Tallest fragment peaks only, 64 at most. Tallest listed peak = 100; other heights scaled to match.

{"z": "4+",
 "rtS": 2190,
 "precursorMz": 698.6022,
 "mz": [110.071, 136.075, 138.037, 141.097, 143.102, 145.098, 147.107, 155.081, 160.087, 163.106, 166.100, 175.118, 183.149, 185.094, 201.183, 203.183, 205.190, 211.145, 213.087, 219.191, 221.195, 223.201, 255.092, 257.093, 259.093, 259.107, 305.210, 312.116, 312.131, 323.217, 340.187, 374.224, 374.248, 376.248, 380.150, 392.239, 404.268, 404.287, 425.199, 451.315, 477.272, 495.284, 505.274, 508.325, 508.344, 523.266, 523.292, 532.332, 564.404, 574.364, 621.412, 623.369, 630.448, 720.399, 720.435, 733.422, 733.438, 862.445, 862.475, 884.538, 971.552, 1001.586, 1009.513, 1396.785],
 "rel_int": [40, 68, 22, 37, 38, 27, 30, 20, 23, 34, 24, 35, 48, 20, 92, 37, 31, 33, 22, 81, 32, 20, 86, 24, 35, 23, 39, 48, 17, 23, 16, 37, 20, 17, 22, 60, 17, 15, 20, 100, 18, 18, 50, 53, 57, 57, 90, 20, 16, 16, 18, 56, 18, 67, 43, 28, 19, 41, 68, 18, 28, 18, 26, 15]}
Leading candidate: (+304.21)-SMPIEFAEDSTYDPIAPDGK(+304.21) (fairly high, 90%)
Mods: an iTRAQ 8-plex tag on the N-terminus and an iTRAQ 8-plex tag on K20; Molecular formula: C110[13C]14H191N27[15N]2O41S; Calculated monoisotopic mass: 2790.3883 Da; Precursor mass error: -3.1 ppm; Backbone bonds with an ion: 9 of 19; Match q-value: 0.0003; Measured neutral mass: 2790.380 Da; Residues whose order the peaks leave open: P3-I4, A7-D13, P14-P17
Assigned peaks: y1 (451.315), y2 (508.344), y3 (623.369), y7 (1001.586), b1 (392.239), b2 (523.292), b4 (733.422), b5 (862.475), b6 (1009.513), b2-H2O (505.274), a2 (495.284), PIE internal (340.187), Imm-Y (136.075), intact tag (305.210)

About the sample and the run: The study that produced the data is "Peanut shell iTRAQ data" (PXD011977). The sample under study is from Arachis hypogaea. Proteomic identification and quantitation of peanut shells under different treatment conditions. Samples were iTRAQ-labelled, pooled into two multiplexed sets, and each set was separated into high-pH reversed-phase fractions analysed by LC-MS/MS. Recorded for this sample: run type: fraction series; material: shell; extract: high-pH reversed-phase peptide fraction; itraq channels: mixed treatment conditions. Protease for the digest: trypsin. Measurements were performed with TripleTOF 5600 as the instrument.